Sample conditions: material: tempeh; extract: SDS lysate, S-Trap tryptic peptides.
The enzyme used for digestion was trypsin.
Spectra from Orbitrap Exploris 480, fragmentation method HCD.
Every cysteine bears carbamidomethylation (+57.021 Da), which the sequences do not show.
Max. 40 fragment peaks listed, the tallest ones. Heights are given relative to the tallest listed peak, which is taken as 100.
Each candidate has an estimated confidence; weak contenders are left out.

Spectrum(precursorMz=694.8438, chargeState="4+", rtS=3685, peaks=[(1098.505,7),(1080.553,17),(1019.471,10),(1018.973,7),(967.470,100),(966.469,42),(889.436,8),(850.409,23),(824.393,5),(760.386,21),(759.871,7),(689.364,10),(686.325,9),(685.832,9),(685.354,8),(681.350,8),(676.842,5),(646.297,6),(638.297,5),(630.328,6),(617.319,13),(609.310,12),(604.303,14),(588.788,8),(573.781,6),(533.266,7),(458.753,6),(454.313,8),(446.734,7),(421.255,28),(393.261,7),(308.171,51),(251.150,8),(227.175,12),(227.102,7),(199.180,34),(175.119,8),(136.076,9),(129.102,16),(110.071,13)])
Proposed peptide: LLPEKGTPEYEEMIN(+0.98)N(+0.98)HEKAYLR (outside chance); else LLPEKGTPEYEEMINN(+0.98)HEKAYLR picked at isotope +1 (outside chance); else LLPEKGTPEYEEMIN(+0.98)NHEKAYLR picked at isotope +1 (outside chance)
The extra dalton could be deamidation or an isotope peak.
Precursor neutral mass: 2775.346 Da
Fragment ions for the first candidate: 199.180 (a2), 110.071 (imm H), 227.175 (b2), 1019.471 (y16²⁺), 136.076 (imm Y), 175.119 (y1), 1098.505 (y18²⁺), 630.328 (y10²⁺), 573.781 (y9²⁺), 458.753 (y7²⁺), 638.297 (y21⁴⁺)